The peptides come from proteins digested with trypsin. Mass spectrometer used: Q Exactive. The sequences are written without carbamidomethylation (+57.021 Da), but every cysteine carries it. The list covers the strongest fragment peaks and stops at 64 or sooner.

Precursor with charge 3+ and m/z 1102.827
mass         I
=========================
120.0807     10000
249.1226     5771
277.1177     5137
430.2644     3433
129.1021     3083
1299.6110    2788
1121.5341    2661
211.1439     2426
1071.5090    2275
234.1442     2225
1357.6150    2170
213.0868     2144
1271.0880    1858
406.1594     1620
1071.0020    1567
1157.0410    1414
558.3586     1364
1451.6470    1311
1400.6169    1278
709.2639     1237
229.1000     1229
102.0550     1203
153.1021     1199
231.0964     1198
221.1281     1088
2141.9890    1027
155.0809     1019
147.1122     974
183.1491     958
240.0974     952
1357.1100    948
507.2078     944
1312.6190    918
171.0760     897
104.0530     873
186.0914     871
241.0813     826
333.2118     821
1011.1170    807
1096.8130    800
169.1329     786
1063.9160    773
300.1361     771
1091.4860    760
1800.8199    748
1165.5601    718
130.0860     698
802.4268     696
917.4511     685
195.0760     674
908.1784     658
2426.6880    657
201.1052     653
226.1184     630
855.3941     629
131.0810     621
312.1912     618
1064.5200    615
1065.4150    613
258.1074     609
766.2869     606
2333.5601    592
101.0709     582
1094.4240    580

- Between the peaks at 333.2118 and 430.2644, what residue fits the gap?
  Delta = 97.0526; match: proline (P) (residue mass 97.0528).

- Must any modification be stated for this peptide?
  No modifications to list.

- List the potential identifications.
  FEETSDGPMATPLMTEQEFTFDEDKPVSK (99%)

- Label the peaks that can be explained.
  120.08  immonium F
249.12  a2
277.12  b2
430.26  y4
129.10  y1-H2O
1299.61  y23(2+)
1121.53  y19(2+)
211.14  internal PL
1071.51  y18(2+)+i
234.14  y2
1357.62  y24(2+)+i
213.09  internal ET-H2O
1271.09  y22(2+)
406.16  b3
1071.00  y18(2+)
1157.04  y20(2+)
558.36  y5
1400.62  y25(2+)
709.26  b6
229.10  internal PM
102.06  immonium E
231.10  internal ET
155.08  internal GP
147.11  y1
183.15  internal PL-CO
240.10  internal EQ-H2O
1357.11  y24(2+)
507.21  b4
1312.62  y11
104.05  immonium M
333.21  y3
1096.81  parent-H2O(3+)
300.14  internal PMA
1165.56  y10
130.09  y1-NH3
802.43  y7
917.45  y8
201.11  internal PM-CO
312.19  internal TPL
1064.52  y9
1065.42  b10
258.11  internal EQ
766.29  b7
101.07  immonium Q